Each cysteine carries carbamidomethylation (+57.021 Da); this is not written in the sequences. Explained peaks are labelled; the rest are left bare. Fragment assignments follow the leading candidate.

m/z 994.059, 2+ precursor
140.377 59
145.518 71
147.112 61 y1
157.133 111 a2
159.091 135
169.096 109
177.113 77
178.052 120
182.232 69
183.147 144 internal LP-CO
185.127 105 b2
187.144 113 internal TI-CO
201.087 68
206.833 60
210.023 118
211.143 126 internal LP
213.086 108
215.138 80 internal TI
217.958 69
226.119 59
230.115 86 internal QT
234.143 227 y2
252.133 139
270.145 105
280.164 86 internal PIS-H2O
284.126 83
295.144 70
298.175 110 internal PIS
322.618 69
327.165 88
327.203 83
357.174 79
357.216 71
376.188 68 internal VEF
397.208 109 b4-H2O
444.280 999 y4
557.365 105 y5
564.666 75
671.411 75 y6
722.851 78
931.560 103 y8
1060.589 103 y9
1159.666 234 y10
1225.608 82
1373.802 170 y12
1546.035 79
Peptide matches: {"ALETAQTIVEFLNLPISK": "high"}
Modified residues: none | Elemental formula: C91H151N21O28 | Monoisotopic mass: 1986.1037 Da | Source protein: Pseudouridine-5'-phosphatase (Pudp, Q9D5U5) | Organism: Mus musculus

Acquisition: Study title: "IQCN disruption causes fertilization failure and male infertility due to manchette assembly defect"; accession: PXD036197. The sample derives from Mus musculus. The sample: strain: C57BL/6J; material: testis; time: 8 weeks of age; extract: calmodulin immunoprecipitation eluate. Digestion enzyme: trypsin. The instrument was Q Exactive HF. Multiply charged fragments may be listed at their singly charged m/z, since the data were charge-deconvoluted.